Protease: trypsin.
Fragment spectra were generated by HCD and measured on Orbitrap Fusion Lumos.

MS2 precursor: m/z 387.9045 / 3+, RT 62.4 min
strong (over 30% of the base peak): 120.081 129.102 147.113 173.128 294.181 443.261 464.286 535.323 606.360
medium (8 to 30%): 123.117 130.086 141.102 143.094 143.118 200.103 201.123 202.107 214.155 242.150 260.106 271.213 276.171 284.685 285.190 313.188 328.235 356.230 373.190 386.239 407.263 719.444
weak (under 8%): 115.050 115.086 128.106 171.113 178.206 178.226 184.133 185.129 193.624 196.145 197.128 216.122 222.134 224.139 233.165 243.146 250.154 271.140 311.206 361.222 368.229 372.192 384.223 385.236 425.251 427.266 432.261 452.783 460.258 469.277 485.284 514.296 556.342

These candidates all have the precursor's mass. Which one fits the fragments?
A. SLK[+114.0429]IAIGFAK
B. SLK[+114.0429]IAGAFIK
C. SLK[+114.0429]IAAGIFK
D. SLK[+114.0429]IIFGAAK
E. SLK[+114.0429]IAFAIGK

C, i.e. SLK[+114.0429]IAAGIFK. Matched b and y ions stand at 8 for A, 9 for B, 11 for C, 7 for D and 8 for E.

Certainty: firm, 99%
Labelled peaks: 147.11 -> y1; 294.18 -> y2; 407.26 -> y3; 464.29 -> y4; 535.32 -> y5; 606.36 -> y6; 719.44 -> y7; 201.12 -> b2; 443.26 -> b3; 222.13 -> b3++; 556.34 -> b4; 129.10 -> y1-H2O; 130.09 -> y1-NH3; 276.17 -> y2-H2O; 425.25 -> b3-H2O; 173.13 -> a2; 143.12 -> internal GI-CO; 171.11 -> internal GI; 185.13 -> internal IA; 200.10 -> internal AAG; 242.15 -> internal AGI; 313.19 -> internal IAAG; 328.24 -> internal LK[+114.0429]-CO; 356.23 -> internal LK[+114.0429]; 427.27 -> internal K[+114.0429]IA; 120.08 -> imm(F)